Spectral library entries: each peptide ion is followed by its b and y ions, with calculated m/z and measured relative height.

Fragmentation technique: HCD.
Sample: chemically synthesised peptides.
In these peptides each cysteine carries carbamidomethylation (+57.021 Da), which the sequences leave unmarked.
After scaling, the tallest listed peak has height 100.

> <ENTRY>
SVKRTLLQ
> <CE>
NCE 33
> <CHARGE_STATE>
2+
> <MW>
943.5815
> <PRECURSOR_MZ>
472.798
- m/z: 147.076; ab: 100; assignment: y1
- m/z: 187.108; ab: 19; assignment: b2
- m/z: 260.160; ab: 23; assignment: y2
- m/z: 379.748; ab: 21; assignment: y6++
- m/z: 399.763; ab: 7; assignment: b7++
- m/z: 429.282; ab: 12; assignment: y7++
- m/z: 471.304; ab: 7; assignment: b4
- m/z: 572.352; ab: 8; assignment: b5
- m/z: 630.393; ab: 22; assignment: y5
- m/z: 685.436; ab: 49; assignment: b6
- m/z: 758.488; ab: 80; assignment: y6
- m/z: 798.520; ab: 74; assignment: b7

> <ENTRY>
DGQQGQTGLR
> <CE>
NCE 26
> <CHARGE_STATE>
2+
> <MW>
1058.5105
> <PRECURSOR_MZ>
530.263
- m/z: 173.056; ab: 10; assignment: b2
- m/z: 175.119; ab: 15; assignment: y1
- m/z: 288.203; ab: 5; assignment: y2
- m/z: 301.114; ab: 28; assignment: b3
- m/z: 345.224; ab: 23; assignment: y3
- m/z: 380.209; ab: 5; assignment: y7++
- m/z: 429.173; ab: 12; assignment: b4
- m/z: 444.238; ab: 8; assignment: y8++
- m/z: 446.272; ab: 31; assignment: y4
- m/z: 472.749; ab: 5; assignment: y9++
- m/z: 486.194; ab: 10; assignment: b5
- m/z: 574.331; ab: 13; assignment: y5
- m/z: 631.352; ab: 100; assignment: y6
- m/z: 715.301; ab: 2; assignment: b7
- m/z: 759.411; ab: 68; assignment: y7

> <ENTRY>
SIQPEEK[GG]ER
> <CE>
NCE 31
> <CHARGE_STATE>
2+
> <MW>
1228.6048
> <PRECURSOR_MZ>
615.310
- m/z: 175.119; ab: 3; assignment: y1
- m/z: 201.123; ab: 13; assignment: b2
- m/z: 304.162; ab: 3; assignment: y2
- m/z: 329.182; ab: 7; assignment: b3
- m/z: 451.222; ab: 16; assignment: y6++
- m/z: 546.299; ab: 4; assignment: y3
- m/z: 675.342; ab: 5; assignment: y4
- m/z: 804.385; ab: 5; assignment: y5
- m/z: 901.437; ab: 100; assignment: y6
- m/z: 1029.496; ab: 11; assignment: y7

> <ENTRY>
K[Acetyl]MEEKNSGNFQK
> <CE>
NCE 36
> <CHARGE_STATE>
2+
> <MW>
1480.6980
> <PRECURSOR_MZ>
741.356
- m/z: 147.113; ab: 52; assignment: y1
- m/z: 275.171; ab: 25; assignment: y2
- m/z: 302.153; ab: 100; assignment: b2
- m/z: 422.240; ab: 19; assignment: y3
- m/z: 431.196; ab: 76; assignment: b3
- m/z: 536.283; ab: 7; assignment: y4
- m/z: 560.238; ab: 29; assignment: b4
- m/z: 593.304; ab: 27; assignment: y5
- m/z: 604.274; ab: 8; assignment: b10++
- m/z: 680.336; ab: 50; assignment: y6
- m/z: 688.333; ab: 7; assignment: b5
- m/z: 794.379; ab: 64; assignment: y7
- m/z: 802.376; ab: 10; assignment: b6
- m/z: 889.408; ab: 7; assignment: b7
- m/z: 922.474; ab: 54; assignment: y8
- m/z: 1051.517; ab: 29; assignment: y9
- m/z: 1060.473; ab: 45; assignment: b9
- m/z: 1180.559; ab: 62; assignment: y10
- m/z: 1207.541; ab: 8; assignment: b10
- m/z: 1311.600; ab: 23; assignment: y11

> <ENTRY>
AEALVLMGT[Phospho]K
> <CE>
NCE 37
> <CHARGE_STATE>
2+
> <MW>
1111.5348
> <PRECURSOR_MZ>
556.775
- m/z: 147.113; ab: 46; assignment: y1
- m/z: 201.087; ab: 100; assignment: b2
- m/z: 272.124; ab: 55; assignment: b3
- m/z: 385.208; ab: 11; assignment: b4
- m/z: 516.189; ab: 20; assignment: y4
- m/z: 629.273; ab: 25; assignment: y5
- m/z: 728.341; ab: 25; assignment: y6
- m/z: 841.425; ab: 15; assignment: y7
- m/z: 912.462; ab: 12; assignment: y8

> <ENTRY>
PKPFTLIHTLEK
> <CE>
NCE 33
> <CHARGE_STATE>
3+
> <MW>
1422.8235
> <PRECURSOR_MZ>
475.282
- m/z: 147.113; ab: 45; assignment: y1
- m/z: 226.155; ab: 85; assignment: b2
- m/z: 276.155; ab: 21; assignment: y2
- m/z: 314.177; ab: 18; assignment: y5++
- m/z: 370.719; ab: 5; assignment: y6++
- m/z: 389.239; ab: 17; assignment: y3
- m/z: 427.261; ab: 3; assignment: y7++
- m/z: 477.785; ab: 14; assignment: y8++
- m/z: 490.287; ab: 45; assignment: y4
- m/z: 518.303; ab: 5; assignment: b9++
- m/z: 551.319; ab: 17; assignment: y9++
- m/z: 571.324; ab: 3; assignment: b5
- m/z: 599.845; ab: 81; assignment: y10++
- m/z: 627.346; ab: 80; assignment: y5
- m/z: 639.366; ab: 3; assignment: b11++
- m/z: 663.893; ab: 7; assignment: y11++
- m/z: 684.408; ab: 11; assignment: b6
- m/z: 740.430; ab: 55; assignment: y6
- m/z: 797.492; ab: 4; assignment: b7
- m/z: 853.514; ab: 38; assignment: y7
- m/z: 954.562; ab: 100; assignment: y8
- m/z: 1101.630; ab: 46; assignment: y9
- m/z: 1198.683; ab: 3; assignment: y10

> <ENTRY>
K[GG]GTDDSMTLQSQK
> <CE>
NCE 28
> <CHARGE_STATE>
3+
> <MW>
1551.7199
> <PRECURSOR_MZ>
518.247
- m/z: 147.113; ab: 10; assignment: y1
- m/z: 245.635; ab: 2; assignment: y4++
- m/z: 275.171; ab: 4; assignment: y2
- m/z: 300.167; ab: 3; assignment: b2
- m/z: 302.177; ab: 7; assignment: y5++
- m/z: 316.138; ab: 1; assignment: b5++
- m/z: 352.701; ab: 13; assignment: y6++
- m/z: 359.654; ab: 6; assignment: b6++
- m/z: 362.203; ab: 30; assignment: y3
- m/z: 401.214; ab: 2; assignment: b3
- m/z: 418.221; ab: 4; assignment: y7++
- m/z: 425.174; ab: 2; assignment: b7++
- m/z: 475.698; ab: 11; assignment: b8++
- m/z: 490.262; ab: 50; assignment: y4
- m/z: 516.241; ab: 5; assignment: b4
- m/z: 532.240; ab: 2; assignment: b9++
- m/z: 603.346; ab: 55; assignment: y5
- m/z: 631.268; ab: 19; assignment: b5
- m/z: 639.785; ab: 2; assignment: b11++
- m/z: 704.394; ab: 100; assignment: y6
- m/z: 718.300; ab: 74; assignment: b6
- m/z: 835.434; ab: 11; assignment: y7
- m/z: 849.341; ab: 30; assignment: b7
- m/z: 950.388; ab: 14; assignment: b8
- m/z: 1063.472; ab: 2; assignment: b9

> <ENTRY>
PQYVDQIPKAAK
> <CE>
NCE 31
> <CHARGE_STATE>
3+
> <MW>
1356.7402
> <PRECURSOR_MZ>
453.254
- m/z: 147.113; ab: 20; assignment: y1
- m/z: 218.150; ab: 5; assignment: y2
- m/z: 226.119; ab: 28; assignment: b2
- m/z: 257.671; ab: 21; assignment: y5++
- m/z: 289.187; ab: 17; assignment: y3
- m/z: 389.182; ab: 13; assignment: b3
- m/z: 417.282; ab: 6; assignment: y4
- m/z: 435.756; ab: 4; assignment: y8++
- m/z: 485.290; ab: 6; assignment: y9++
- m/z: 488.250; ab: 16; assignment: b4
- m/z: 514.335; ab: 100; assignment: y5
- m/z: 566.822; ab: 10; assignment: y10++
- m/z: 603.277; ab: 27; assignment: b5
- m/z: 627.419; ab: 8; assignment: y6
- m/z: 731.336; ab: 17; assignment: b6
- m/z: 844.420; ab: 3; assignment: b7
- m/z: 870.504; ab: 18; assignment: y8
- m/z: 969.573; ab: 6; assignment: y9

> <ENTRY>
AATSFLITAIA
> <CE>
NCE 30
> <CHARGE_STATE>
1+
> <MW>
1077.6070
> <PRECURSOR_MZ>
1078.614
- m/z: 244.129; ab: 12; assignment: b3
- m/z: 478.230; ab: 44; assignment: b5
- m/z: 591.314; ab: 100; assignment: b6
- m/z: 704.398; ab: 28; assignment: b7
- m/z: 805.445; ab: 23; assignment: b8
- m/z: 876.483; ab: 18; assignment: b9

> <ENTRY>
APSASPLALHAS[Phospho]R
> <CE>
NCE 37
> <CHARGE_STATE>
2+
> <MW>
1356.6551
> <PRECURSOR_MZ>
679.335
- m/z: 169.097; ab: 81; assignment: b2
- m/z: 175.119; ab: 44; assignment: y1
- m/z: 256.129; ab: 100; assignment: b3
- m/z: 327.166; ab: 24; assignment: b4
- m/z: 414.198; ab: 22; assignment: b5
- m/z: 734.335; ab: 15; assignment: y6
- m/z: 944.471; ab: 23; assignment: y8
- m/z: 1031.503; ab: 14; assignment: y9

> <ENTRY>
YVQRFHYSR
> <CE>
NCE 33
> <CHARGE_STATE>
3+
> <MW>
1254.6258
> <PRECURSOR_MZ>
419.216
- m/z: 175.119; ab: 13; assignment: y1
- m/z: 262.151; ab: 8; assignment: y2
- m/z: 263.139; ab: 3; assignment: b2
- m/z: 281.640; ab: 4; assignment: y4++
- m/z: 355.174; ab: 2; assignment: y5++
- m/z: 416.217; ab: 2; assignment: b6++
- m/z: 425.214; ab: 25; assignment: y3
- m/z: 433.225; ab: 8; assignment: y6++
- m/z: 497.254; ab: 96; assignment: y7++
- m/z: 497.748; ab: 47; assignment: b7++
- m/z: 546.789; ab: 100; assignment: y8++
- m/z: 547.299; ab: 58; assignment: b4
- m/z: 562.273; ab: 9; assignment: y4
- m/z: 694.367; ab: 2; assignment: b5
- m/z: 709.342; ab: 12; assignment: y5
- m/z: 831.426; ab: 2; assignment: b6

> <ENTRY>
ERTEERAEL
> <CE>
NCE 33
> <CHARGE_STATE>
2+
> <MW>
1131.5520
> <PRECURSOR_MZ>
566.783
- m/z: 132.102; ab: 13; assignment: y1
- m/z: 261.145; ab: 3; assignment: y2
- m/z: 286.151; ab: 14; assignment: b2
- m/z: 387.199; ab: 8; assignment: b3
- m/z: 401.196; ab: 28; assignment: b6++
- m/z: 436.715; ab: 15; assignment: b7++
- m/z: 488.283; ab: 12; assignment: y4
- m/z: 501.236; ab: 77; assignment: b8++
- m/z: 502.262; ab: 100; assignment: y8++
- m/z: 516.241; ab: 28; assignment: b4
- m/z: 617.325; ab: 44; assignment: y5
- m/z: 645.284; ab: 15; assignment: b5
- m/z: 746.368; ab: 17; assignment: y6
- m/z: 847.416; ab: 50; assignment: y7

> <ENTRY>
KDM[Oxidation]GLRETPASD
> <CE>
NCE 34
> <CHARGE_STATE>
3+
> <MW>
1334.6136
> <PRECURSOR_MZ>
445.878
- m/z: 134.045; ab: 100; assignment: y1
- m/z: 221.077; ab: 83; assignment: y2
- m/z: 244.129; ab: 8; assignment: b2
- m/z: 423.711; ab: 8; assignment: b7++
- m/z: 474.234; ab: 89; assignment: b8++
- m/z: 522.761; ab: 14; assignment: b9++
- m/z: 558.279; ab: 45; assignment: b10++
- m/z: 561.270; ab: 3; assignment: b5
- m/z: 601.795; ab: 5; assignment: b11++
- m/z: 947.461; ab: 8; assignment: b8